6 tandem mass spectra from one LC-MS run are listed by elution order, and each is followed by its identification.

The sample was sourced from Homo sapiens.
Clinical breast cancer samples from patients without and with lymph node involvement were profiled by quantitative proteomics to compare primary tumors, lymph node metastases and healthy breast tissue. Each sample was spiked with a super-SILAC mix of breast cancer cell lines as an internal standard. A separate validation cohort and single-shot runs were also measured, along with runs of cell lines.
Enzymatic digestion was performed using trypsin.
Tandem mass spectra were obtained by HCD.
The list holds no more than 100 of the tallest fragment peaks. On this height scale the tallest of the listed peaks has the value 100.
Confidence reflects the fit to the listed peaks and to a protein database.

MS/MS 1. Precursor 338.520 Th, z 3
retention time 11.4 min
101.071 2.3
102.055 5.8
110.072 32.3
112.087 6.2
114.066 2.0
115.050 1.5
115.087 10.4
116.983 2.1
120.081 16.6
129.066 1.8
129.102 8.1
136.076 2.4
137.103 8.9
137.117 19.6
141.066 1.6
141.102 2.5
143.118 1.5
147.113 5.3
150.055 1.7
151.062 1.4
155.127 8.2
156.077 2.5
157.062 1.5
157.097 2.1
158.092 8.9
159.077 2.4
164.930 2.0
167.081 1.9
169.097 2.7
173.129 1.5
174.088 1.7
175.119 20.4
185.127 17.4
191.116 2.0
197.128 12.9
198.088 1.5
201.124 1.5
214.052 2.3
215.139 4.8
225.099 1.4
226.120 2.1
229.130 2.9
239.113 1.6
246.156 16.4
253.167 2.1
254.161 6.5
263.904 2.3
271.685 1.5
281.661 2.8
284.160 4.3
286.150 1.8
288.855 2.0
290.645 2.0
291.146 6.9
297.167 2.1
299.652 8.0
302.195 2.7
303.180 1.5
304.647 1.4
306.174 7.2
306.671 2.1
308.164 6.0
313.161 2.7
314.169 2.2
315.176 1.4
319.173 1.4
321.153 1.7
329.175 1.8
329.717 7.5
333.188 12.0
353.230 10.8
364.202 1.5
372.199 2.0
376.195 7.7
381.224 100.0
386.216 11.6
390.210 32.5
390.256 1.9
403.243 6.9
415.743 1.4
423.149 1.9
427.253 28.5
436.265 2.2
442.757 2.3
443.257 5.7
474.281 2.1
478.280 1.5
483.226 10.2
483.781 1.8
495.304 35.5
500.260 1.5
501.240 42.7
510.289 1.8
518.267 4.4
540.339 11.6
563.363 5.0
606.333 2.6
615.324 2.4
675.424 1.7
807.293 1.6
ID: ELRPQGSAR [99%]
Formula: C41H72N16O14
Neutral mass: 1012.538 Da
Fragment ions:
101.071  imm Q
102.055  a1
112.087  imm R-NH3
141.066  int(SA-H2O)
158.092  y1-NH3
159.077  int(SA)
175.119  y1
191.116  b3-H2O 2+
215.139  a2
226.120  int(PQ)
229.130  y2-NH3
246.156  y2
254.161  int(RP)
299.652  y6-NH3 2+
308.164  y6 2+
315.176  y3-H2O
333.188  y3
372.199  y4-H2O
376.195  b7-NH3 2+
381.224  b3-H2O
386.216  y7 2+
390.210  y4
442.757  y8 2+
478.280  b4-H2O
495.304  int(LRPQ)
500.260  y5-H2O
501.240  y5-NH3
518.267  y5
606.333  b5-H2O
615.324  y6

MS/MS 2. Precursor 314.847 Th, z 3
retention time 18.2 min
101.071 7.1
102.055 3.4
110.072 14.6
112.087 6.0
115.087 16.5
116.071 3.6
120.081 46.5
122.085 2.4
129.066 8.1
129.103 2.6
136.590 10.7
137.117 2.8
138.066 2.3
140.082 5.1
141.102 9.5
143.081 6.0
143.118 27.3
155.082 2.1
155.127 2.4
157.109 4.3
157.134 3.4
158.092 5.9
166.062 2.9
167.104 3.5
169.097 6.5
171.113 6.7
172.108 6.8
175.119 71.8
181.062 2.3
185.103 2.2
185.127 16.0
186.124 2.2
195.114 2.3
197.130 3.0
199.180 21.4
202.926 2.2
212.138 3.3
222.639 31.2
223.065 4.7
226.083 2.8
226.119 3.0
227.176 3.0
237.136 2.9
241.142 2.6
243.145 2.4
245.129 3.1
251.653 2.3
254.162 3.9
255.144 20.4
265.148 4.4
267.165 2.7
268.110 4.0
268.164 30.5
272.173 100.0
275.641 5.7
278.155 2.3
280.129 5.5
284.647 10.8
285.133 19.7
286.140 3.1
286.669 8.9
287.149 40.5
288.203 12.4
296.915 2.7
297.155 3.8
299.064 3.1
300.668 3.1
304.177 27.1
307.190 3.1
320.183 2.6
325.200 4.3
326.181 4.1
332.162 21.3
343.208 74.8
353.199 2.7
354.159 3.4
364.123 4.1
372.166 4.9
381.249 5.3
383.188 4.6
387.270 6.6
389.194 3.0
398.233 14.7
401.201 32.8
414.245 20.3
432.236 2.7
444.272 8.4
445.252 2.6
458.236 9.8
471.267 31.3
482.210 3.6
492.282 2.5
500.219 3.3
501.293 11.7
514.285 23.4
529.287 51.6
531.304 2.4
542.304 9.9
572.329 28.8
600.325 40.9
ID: FRPAGAAPR [99%]
Formula: C42H67N15O10
Neutral mass: 941.519 Da
Fragment ions:
101.071  int(AG-CO)
112.087  imm R-NH3
115.087  int(AA-CO)
120.081  imm F
129.066  int(AG)
136.590  y2 2+
141.102  int(PA-CO)
143.081  int(AA)
157.109  y1-H2O
158.092  y1-NH3
169.097  int(PA)
172.108  y3 2+
175.119  y1
226.119  int(PAG)
254.162  y2-H2O
255.144  y2-NH3
265.148  b5 2+
272.173  y2
287.149  b2-NH3
297.155  int(PAGA)
300.668  b6 2+
304.177  b2
320.183  y7 2+
325.200  y3-H2O
326.181  y3-NH3
343.208  y3
398.233  y8 2+
414.245  y4
471.267  y5
501.293  a5
529.287  b5
542.304  y6
572.329  a6
600.325  b6

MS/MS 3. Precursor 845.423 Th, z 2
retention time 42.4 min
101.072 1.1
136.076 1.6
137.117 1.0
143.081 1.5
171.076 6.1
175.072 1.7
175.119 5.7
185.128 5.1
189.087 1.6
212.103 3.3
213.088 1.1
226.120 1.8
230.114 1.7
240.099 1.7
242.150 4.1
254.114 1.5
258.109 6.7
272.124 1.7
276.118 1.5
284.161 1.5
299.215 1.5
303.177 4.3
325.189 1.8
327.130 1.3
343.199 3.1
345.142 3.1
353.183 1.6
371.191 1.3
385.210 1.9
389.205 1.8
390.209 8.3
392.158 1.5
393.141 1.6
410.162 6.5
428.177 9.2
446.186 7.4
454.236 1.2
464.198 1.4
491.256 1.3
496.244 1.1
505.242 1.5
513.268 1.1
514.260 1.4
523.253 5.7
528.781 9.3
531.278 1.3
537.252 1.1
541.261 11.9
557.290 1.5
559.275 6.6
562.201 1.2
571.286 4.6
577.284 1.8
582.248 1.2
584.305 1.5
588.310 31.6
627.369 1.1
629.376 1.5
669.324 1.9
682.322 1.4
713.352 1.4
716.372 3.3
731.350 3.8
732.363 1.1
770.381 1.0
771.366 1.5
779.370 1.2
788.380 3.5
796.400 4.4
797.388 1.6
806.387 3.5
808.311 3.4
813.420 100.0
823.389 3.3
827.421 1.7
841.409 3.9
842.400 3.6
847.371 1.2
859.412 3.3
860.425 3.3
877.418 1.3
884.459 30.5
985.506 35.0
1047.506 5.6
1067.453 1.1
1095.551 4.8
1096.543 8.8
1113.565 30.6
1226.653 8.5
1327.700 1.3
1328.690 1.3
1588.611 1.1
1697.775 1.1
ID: SSTSTLQTAPQPTSQR [99%]
Formula: C68H116N22O28
Neutral mass: 1688.831 Da
Fragment ions:
101.072  imm Q
171.076  int(ST-H2O)
175.072  b2
175.119  y1
189.087  int(ST)
212.103  int(QT-H2O)
226.120  int(PQ)
230.114  int(QT)
242.150  int(LQ)
258.109  b3-H2O
276.118  b3
303.177  y2
325.189  int(TLQ-H2O)
343.199  int(TLQ)
345.142  b4-H2O
390.209  y3
446.186  b5-H2O
464.198  b5
491.256  y4
557.290  y10 2+
559.275  b6-H2O
571.286  y5-NH3
577.284  b6
588.310  y5
716.372  y6
788.380  b8-H2O
796.400  y7-NH3
806.387  b8
813.420  y7
859.412  b9-H2O
877.418  b9
884.459  y8
985.506  y9
1095.551  y10-H2O
1096.543  y10-NH3
1113.565  y10
1226.653  y11
1327.700  y12

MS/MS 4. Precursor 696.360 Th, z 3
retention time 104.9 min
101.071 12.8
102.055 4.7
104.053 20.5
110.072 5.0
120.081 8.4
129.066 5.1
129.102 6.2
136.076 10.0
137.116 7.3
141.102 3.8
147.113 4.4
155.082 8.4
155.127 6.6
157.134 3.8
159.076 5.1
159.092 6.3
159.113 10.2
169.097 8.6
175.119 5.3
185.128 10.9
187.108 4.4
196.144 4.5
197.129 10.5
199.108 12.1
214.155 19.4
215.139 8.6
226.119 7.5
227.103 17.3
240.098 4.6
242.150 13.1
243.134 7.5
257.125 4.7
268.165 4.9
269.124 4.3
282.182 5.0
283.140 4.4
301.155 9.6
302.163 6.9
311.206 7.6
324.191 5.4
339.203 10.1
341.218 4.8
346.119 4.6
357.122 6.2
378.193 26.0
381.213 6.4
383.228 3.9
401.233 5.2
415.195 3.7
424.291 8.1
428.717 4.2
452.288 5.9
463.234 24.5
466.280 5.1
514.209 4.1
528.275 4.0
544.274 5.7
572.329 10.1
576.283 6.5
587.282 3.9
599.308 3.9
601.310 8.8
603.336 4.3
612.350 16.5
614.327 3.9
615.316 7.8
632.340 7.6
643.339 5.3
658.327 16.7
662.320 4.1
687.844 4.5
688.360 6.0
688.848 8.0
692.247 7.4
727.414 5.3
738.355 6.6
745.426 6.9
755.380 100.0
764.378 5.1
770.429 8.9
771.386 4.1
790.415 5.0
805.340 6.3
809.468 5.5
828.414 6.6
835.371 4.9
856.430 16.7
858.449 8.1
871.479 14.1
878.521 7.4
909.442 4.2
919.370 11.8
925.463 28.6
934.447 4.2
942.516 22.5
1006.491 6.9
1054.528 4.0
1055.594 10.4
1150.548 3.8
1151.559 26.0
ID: QIVGYAIGTQQATPGPANSGR via the M+1 peak [85%]
Formula: C89H144N28O30
Neutral mass: 2086.058 Da (M+1 peak)
Fragment ions:
101.071  a1
136.076  imm Y
175.119  y1
214.155  a2
226.119  int(GPA)
242.150  b2
283.140  int(PAN)
301.155  y6 2+
324.191  b3-NH3
341.218  b3
378.193  y8 2+
381.213  b4-NH3
415.195  int(GTQQ)
428.717  y9 2+
544.274  b5-NH3
601.310  y6
614.327  b6-H2O
615.316  b6-NH3
632.340  b6
658.327  y7
662.320  y14-H2O 2+
727.414  b7-H2O
738.355  y8-NH3
745.426  b7
755.380  y8
856.430  y9

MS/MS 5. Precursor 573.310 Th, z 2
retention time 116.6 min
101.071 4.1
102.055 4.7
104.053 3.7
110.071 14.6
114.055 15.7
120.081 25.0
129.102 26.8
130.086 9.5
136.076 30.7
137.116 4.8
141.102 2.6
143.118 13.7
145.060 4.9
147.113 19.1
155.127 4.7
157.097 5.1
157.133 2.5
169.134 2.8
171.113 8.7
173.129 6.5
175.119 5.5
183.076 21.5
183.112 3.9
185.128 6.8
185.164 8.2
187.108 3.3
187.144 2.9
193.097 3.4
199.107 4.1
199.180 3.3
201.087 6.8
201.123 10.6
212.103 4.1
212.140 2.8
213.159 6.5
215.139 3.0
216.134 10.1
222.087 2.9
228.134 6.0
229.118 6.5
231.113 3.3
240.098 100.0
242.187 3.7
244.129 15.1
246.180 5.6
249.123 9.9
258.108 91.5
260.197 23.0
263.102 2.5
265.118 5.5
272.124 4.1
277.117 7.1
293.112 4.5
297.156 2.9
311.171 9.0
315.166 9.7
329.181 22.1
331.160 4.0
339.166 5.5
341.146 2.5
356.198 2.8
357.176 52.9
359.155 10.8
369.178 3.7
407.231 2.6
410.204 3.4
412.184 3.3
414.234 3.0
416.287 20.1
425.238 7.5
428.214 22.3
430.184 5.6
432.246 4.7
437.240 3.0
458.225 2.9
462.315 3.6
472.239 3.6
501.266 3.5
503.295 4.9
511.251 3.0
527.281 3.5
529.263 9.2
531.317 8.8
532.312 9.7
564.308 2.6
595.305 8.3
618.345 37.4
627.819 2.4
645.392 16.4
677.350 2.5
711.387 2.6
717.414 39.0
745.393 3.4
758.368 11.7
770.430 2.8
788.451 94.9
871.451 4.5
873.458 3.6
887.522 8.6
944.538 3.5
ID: [Carbamyl]-ASGVAVSDGVIK [99%]
Formula: C48H84N14O18
Neutral mass: 1144.605 Da
Fragment ions:
129.102  y1-H2O
130.086  y1-NH3
147.113  y1
228.134  int(GVA)
242.187  y2-H2O
244.129  int(SGV)
260.197  y2
272.124  int(DGV)
315.166  int(SGVA)
359.155  int(VSDG)
416.287  y4
531.317  y5
564.308  prec-H2O 2+
618.345  y6
717.414  y7
788.451  y8
887.522  y9
944.538  y10

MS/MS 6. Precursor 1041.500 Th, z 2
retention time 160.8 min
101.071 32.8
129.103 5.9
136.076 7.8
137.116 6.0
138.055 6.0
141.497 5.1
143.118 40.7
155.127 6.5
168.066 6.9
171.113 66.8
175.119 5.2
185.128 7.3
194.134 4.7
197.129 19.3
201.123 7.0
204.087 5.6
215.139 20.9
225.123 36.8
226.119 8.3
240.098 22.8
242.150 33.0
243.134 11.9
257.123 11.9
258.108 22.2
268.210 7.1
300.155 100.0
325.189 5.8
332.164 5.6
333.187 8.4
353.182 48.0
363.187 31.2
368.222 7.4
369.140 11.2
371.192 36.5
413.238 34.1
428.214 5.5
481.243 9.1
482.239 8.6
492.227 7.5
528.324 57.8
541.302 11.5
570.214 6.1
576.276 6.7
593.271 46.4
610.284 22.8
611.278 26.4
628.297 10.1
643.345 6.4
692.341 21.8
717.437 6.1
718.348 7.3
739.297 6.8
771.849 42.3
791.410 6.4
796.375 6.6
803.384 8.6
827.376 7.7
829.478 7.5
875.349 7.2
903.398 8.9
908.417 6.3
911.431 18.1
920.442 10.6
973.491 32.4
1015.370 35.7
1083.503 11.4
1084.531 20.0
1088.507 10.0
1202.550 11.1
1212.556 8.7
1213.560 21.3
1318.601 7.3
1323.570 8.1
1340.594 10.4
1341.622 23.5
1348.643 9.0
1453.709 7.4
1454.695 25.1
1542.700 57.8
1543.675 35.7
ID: ELQQELQEYEVVTESEK via the M+1 peak [90%]
Formula: C89H141N21O36
Neutral mass: 2080.985 Da (M+1 peak)
Fragment ions:
101.071  imm Q
129.103  y1-H2O
136.076  imm Y
215.139  a2
225.123  b2-H2O
243.134  b2
353.182  b3-H2O
363.187  y3
371.192  b3
481.243  b4-H2O
492.227  y4
593.271  y5
610.284  b5-H2O
611.278  b5-NH3
628.297  b5
692.341  y6
718.348  y12-H2O 2+
791.410  y7
911.431  y15-NH3 2+
920.442  y8
1083.503  y9
1212.556  y10
1213.560  y10 isotope
1323.570  y11-NH3
1340.594  y11
1453.709  y12